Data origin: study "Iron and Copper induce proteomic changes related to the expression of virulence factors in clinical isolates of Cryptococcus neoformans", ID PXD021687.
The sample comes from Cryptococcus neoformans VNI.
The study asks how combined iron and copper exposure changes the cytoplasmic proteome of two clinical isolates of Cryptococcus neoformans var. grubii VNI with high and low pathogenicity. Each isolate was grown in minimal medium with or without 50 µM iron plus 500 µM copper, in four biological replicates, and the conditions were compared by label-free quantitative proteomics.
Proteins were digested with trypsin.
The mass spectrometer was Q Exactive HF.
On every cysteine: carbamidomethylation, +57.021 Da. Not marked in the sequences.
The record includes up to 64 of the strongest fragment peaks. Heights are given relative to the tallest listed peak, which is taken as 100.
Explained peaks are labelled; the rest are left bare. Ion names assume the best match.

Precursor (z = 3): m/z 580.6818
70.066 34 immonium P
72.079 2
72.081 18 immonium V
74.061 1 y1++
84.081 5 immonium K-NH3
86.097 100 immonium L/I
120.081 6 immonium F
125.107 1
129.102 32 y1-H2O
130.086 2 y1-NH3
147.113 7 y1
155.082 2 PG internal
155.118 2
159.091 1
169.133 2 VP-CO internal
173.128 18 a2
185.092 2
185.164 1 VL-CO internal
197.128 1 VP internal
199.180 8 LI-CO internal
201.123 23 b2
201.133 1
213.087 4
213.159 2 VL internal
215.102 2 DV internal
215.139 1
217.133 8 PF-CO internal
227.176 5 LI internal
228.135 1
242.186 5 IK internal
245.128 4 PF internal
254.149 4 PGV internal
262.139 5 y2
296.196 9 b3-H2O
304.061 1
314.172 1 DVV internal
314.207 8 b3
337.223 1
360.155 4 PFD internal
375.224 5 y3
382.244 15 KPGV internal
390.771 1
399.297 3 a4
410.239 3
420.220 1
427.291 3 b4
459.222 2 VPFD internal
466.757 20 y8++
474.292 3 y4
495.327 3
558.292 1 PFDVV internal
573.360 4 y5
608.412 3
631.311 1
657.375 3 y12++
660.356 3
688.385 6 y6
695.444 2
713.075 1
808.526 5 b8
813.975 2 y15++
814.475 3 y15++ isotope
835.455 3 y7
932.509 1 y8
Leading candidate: LSLIKPGVPFDVVLDK
ID confidence: secure, 99%
Close rivals: none
PTMs: none | Elemental formula: C83H138N18O22 | Error: +0.2 ppm | Bonds covered: 12 of 15 | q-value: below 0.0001 | From protein: Hypoxia up-regulated 1 (CNAG_03899, J9VLF7) | Neutral mass: 1739.024 Da | Residues whose order the peaks leave open: K5-V8